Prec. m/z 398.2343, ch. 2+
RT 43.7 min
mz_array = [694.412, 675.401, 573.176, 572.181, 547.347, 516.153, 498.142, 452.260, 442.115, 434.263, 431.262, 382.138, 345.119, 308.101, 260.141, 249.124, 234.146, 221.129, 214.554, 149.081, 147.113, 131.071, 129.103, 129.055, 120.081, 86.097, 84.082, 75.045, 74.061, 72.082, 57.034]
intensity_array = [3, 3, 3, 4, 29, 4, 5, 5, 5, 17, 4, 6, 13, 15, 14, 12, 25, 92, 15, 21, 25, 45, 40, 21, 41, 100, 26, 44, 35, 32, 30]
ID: TFLSISK (prob. 99%)
PTMs: none
Theoretical neutral mass: 794.4538 Da
Error: +0.3 ppm
Bond coverage: 5 of 6
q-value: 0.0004
Fragment annotation:
m/z 86.097: L/I immonium
m/z 221.129: a2
m/z 120.081: F immonium
m/z 129.103: y1-H2O
m/z 74.061: a1
m/z 547.347: y5
m/z 84.082: K-NH3 immonium
m/z 234.146: y2
m/z 147.113: y1
m/z 434.263: y4
m/z 249.124: b2
m/z 694.412: y6

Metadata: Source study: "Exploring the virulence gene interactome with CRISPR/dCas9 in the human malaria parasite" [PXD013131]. organism=Plasmodium falciparum 3D7. Conditions of this sample: strain: 3D7. Proteolysis was carried out with trypsin. Acquisition details: instrument Q Exactive HF-X, fragmentation HCD.